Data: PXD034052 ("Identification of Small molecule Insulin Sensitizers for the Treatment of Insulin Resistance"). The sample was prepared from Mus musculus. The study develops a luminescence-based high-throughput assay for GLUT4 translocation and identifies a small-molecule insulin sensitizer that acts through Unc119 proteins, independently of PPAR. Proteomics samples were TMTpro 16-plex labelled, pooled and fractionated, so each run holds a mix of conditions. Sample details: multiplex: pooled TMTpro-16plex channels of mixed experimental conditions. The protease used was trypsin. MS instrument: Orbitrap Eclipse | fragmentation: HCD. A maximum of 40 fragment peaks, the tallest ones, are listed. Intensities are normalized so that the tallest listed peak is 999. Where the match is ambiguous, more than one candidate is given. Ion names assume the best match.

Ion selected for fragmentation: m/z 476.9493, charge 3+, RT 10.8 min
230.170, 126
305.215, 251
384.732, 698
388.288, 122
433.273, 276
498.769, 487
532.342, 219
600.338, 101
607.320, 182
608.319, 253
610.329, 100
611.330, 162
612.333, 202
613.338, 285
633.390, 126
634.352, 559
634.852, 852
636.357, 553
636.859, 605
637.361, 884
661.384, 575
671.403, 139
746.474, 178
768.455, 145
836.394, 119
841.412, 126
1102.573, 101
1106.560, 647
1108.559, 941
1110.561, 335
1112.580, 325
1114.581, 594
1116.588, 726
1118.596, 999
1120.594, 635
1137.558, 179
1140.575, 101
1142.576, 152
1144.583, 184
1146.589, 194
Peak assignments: -
Likeliest peptide: none found
Precursor neutral mass: 1427.826 Da